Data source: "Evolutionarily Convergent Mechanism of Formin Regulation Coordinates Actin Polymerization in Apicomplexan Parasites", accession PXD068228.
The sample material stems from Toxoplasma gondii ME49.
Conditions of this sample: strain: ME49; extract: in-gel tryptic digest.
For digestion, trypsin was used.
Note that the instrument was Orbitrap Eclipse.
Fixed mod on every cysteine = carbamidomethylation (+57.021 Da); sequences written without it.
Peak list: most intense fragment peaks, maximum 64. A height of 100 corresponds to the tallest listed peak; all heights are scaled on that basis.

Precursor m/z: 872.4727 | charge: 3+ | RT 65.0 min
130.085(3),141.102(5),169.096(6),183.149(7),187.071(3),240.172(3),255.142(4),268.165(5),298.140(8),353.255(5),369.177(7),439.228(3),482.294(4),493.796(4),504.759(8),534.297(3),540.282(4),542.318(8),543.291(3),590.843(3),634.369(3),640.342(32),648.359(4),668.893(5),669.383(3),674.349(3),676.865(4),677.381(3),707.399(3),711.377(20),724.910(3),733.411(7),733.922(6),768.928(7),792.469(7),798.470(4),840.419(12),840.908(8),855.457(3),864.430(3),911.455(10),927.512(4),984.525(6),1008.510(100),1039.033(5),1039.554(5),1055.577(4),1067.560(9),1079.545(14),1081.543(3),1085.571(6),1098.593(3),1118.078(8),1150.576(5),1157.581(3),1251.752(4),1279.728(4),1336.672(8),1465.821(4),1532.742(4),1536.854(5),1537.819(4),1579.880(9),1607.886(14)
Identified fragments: 543.291 [y5], 640.342 [y6], 711.377 [y7], 840.419 [y8], 911.455 [y9], 1008.510 [y10], 504.759 [y10++], 1079.545 [y11], 540.282 [y11++], 1150.576 [y12], 1336.672 [y14], 1532.742 [y16], 1039.033 [y21++], 1067.560 [y22++], 1118.078 [y23++], 268.165 [b3], 482.294 [b5], 792.469 [b8], 493.796 [b10++], 542.318 [b11++], 590.843 [b12++], 1279.728 [b13], 668.893 [b14++], 1465.821 [b15], 733.411 [b15++], 1536.854 [b16], 768.928 [b16++], 1607.886 [b17], 255.142 [y2-NH3], 439.228 [y4-NH3], 724.910 [b15-NH3++], 240.172 [a3], 1251.752 [a13], 141.102 [AP-CO internal], 169.096 [AP internal], 187.071 [GE internal], 298.140 [PAE internal], 369.177 [EAAP internal]
Call: LGPLTGPRPPPPVGEAAPAEAPSPSPR
Match probability: 0.99
Modified residues: none
Formula: C117H187N33O35
Share of listed intensity explained: 77%
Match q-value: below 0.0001
From protein: Cysteine repeat modular protein B (TGRH88_015880, A0A7J6KC99)
Taxon: Toxoplasma gondii
Observed mass: 2614.396 Da